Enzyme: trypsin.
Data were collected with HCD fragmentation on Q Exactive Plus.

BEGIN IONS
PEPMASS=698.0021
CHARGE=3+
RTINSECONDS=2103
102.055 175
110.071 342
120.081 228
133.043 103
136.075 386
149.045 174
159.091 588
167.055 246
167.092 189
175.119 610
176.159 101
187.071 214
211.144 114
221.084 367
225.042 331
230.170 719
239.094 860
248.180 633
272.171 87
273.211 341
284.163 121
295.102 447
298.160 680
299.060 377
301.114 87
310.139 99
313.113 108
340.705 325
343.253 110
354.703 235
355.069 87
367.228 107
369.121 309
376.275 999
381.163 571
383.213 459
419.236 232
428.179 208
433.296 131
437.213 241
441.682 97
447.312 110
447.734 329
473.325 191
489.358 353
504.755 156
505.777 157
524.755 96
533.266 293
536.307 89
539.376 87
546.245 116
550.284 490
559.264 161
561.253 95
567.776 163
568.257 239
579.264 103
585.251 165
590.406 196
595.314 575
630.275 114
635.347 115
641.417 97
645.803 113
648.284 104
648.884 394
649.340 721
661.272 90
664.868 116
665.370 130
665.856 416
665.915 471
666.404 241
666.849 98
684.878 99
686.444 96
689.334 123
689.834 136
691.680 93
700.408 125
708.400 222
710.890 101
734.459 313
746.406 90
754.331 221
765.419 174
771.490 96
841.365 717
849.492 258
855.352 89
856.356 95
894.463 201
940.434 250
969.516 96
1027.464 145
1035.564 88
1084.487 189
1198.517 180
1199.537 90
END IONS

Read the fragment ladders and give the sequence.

With m/z 698.0021 and charge 3+, the precursor has a neutral mass of 2090.984 Da.

The y ladder begins at 19.018 (water plus a proton) and is read from the C-terminus:
y1 175.119: +156.101 = R
y3 437.213: +262.094 = a gap that fits D + F, or M + M (order open)
y4 568.257: +131.044 = M
y5 754.331: +186.074 = W
y6 841.365: +87.034 = S
y7 940.434: +99.069 = V
y8 1027.464: +87.030 = S
y9 1084.487: +57.023 = G
Remainder from the last y ion to MH+: 1007.50 = residues left unassigned

b ions read from the N-terminal end; the starting point is a proton (1.007):
b1 367.228: +366.221 = H with the terminal +229.16
b ion 595.314: +228.086 = a gap that fits M + P, or N + N (order open)
b ion 708.400: +113.086 = L/I
b ion 765.419: +57.019 = G
b ion 894.463: +129.044 = E

b 894.463 plus y 1084.487 differs from the neutral mass plus two protons by 114.05 = N

These singly charged ions give only part of the sequence: [TMT6plex]-H[228.086 Da]LGENGSVSWM[262.094 Da]R. L stands for leucine or isoleucine, which have the same mass.

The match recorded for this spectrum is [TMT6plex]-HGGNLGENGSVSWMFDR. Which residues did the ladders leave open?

GGN weighs 228.086, for the gap of 228.086.
FD weighs 262.095, for the gap of 262.094.
The peptide's calculated mass is 2090.980 Da.

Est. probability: 99%
Assignments: 102.055 -> immonium E; 110.071 -> immonium H; 120.081 -> immonium F; 159.091 -> immonium W; 175.119 -> y1; 230.170 -> whole tag; 298.160 -> b4^2; 301.114 -> internal GEN; 354.703 -> b5^2; 367.228 -> b1; 383.213 -> b6^2; 437.213 -> y3; 447.734 -> b7^2; 504.755 -> b8^2; 524.755 -> b9-NH3^2; 533.266 -> b9^2; 567.776 -> b10-H2O^2; 568.257 -> y4; 595.314 -> b4; 708.400 -> b5; 754.331 -> y5; 765.419 -> b6; 841.365 -> y6; 894.463 -> b7; 940.434 -> y7; 1027.464 -> y8; 1084.487 -> y9